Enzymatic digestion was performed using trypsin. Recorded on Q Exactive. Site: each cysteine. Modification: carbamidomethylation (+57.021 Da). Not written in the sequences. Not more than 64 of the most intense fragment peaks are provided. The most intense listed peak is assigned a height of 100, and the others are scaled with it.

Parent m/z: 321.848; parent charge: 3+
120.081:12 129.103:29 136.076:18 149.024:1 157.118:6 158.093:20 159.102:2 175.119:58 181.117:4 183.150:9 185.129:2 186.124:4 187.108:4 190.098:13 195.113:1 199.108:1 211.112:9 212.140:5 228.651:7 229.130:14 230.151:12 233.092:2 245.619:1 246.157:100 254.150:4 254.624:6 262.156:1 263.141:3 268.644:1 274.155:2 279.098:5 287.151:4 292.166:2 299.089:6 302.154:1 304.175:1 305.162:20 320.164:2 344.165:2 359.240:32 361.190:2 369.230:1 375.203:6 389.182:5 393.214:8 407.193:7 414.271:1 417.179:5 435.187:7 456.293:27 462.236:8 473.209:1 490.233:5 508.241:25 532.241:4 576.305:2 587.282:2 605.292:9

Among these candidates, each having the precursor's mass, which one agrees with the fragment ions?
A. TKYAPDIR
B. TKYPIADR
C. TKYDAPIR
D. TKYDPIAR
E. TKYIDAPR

Candidate D, TKYDPIAR. The b and y ions that match come to 3 for A, 4 for B, 7 for C, 10 for D and 3 for E.

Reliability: 98%
What each peak is:
immonium Y 136.076
y1-NH3 158.093
y1 175.119
int(IA) 185.129
b2-H2O 212.140
y4²⁺ 228.651
y2-NH3 229.130
b2 230.151
b4-H2O²⁺ 245.619
y2 246.157
b4²⁺ 254.624
int(YD) 279.098
int(KY) 292.166
y3 359.240
b3-H2O 375.203
b3 393.214
int(KYD) 407.193
y4 456.293
b4-H2O 490.233
b4 508.241
b5-H2O 587.282
b5 605.292